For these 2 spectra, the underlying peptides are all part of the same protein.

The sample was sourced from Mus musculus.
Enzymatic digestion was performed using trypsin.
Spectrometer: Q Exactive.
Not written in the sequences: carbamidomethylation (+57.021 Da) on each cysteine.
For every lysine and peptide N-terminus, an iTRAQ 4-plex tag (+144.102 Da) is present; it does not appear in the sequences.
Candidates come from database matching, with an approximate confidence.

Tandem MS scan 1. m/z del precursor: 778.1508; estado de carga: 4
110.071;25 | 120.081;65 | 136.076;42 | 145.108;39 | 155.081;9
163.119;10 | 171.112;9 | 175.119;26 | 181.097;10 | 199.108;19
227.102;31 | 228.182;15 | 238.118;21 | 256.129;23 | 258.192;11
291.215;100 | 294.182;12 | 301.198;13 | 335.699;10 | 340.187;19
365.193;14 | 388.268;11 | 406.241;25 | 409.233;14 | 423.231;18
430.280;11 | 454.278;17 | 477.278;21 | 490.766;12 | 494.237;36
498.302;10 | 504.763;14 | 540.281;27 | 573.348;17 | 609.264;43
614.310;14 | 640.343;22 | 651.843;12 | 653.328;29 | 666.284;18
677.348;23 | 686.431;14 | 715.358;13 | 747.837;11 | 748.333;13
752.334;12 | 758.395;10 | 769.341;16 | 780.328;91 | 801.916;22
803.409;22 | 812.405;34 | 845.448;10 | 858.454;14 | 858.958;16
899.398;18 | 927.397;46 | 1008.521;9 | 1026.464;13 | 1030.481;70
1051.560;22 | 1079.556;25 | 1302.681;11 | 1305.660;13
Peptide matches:
1) GYEN(deam)GNFVGPTIISNVKPSMTCYK (confidence 99%)
Assignments:
imm F: 120.08
imm Y: 136.08
intact tag: 145.11
int GP: 155.08
int PT-CO: 171.11
int PT-H2O: 181.10
int PT: 199.11
int GPT-H2O: 238.12
int GPT: 256.13
y_1: 291.22
b_2: 365.19
y_2: 454.28
b_3: 494.24
int SNVK: 573.35
b_4: 609.26
y_3: 614.31
y_8 2+: 651.84
b_5: 666.28
y_4: 715.36
a_6: 752.33
y_10 2+: 758.40
b_6: 780.33
y_11 2+: 801.92
y_12 2+: 858.45
y_12 2+ iso1: 858.96
a_7: 899.40
b_7: 927.40
b_8: 1026.46
y_7: 1030.48
y_8: 1302.68

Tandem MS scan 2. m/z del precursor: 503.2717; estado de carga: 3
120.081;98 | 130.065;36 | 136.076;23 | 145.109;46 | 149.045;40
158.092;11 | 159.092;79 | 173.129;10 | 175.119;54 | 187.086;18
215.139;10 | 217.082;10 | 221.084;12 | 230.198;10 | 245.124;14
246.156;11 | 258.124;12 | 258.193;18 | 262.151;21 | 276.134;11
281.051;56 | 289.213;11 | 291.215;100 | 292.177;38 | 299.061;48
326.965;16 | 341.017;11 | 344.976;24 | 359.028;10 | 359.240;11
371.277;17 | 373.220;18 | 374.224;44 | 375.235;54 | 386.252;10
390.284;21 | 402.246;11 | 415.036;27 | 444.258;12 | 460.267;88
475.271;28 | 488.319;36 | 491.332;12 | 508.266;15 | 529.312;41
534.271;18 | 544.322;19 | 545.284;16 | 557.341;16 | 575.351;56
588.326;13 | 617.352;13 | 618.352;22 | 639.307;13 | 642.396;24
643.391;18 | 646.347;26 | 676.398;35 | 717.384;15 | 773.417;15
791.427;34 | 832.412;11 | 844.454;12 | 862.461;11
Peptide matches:
1) FPAWADTSILSR (confidence 99%)
Assignments:
imm F: 120.08
intact tag: 145.11
y_1-NH3: 158.09
imm W: 159.09
y_1: 175.12
int DT: 217.08
y_2-NH3: 245.12
int AW: 258.12
y_2: 262.15
b_1: 292.18
y_3: 375.24
b_3: 460.27
y_4: 488.32
y_5-H2O: 557.34
y_5: 575.35
a_4: 618.35
b_4: 646.35
y_6: 676.40
b_5: 717.38
y_7-H2O: 773.42
y_7: 791.43
b_6: 832.41
y_8-H2O: 844.45
y_8: 862.46

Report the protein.
Methylmalonate-semialdehyde/malonate-semialdehyde dehydrogenase [acylating], mitochondrial (Aldh6a1, Q9EQ20).

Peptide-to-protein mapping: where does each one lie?
FPAWADTSILSR (90-101), GYENGNFVGPTIISNVKPSMTCYK (392-415).

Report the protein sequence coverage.
7% (36 of 535 residues).